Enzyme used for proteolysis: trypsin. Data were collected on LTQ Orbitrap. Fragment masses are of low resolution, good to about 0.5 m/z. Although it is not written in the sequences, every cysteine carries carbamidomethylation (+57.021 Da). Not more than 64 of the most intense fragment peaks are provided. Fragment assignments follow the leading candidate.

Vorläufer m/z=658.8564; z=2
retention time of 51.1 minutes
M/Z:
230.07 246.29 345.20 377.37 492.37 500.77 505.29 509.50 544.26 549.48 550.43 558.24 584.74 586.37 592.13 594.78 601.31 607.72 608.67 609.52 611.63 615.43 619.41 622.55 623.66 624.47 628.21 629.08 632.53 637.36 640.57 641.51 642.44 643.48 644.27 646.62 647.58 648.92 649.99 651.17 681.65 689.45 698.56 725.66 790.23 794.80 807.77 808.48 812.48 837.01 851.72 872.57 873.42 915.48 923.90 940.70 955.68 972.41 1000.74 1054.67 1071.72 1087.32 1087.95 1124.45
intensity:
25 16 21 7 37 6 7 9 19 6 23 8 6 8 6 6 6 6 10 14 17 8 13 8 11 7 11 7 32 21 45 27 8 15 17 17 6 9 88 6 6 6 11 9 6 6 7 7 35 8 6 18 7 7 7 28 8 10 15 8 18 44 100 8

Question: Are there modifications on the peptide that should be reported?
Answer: Yes, this peptide carries a heavy SILAC label on R11.

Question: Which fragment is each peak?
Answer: y5 611.63; y6 +S 698.56; y7 +N 812.48; y8 +Q 940.70; y9 +F 1087.95; y10^2+ +Q 608.67; b2 +TQ 230.07; b3 +F 377.37; b4 +Q 505.29; b5 +N 619.41; y6-NH3 681.65; b5-H2O 601.31; b6-NH3 689.45; prec-H2O^2+ 649.99

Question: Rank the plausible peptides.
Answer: TQFQNSLFVAR(+6), near certain, 99%

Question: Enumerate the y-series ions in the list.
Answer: y5, y6, y7, y8, y9 and y10.

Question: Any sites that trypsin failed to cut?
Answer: Zero.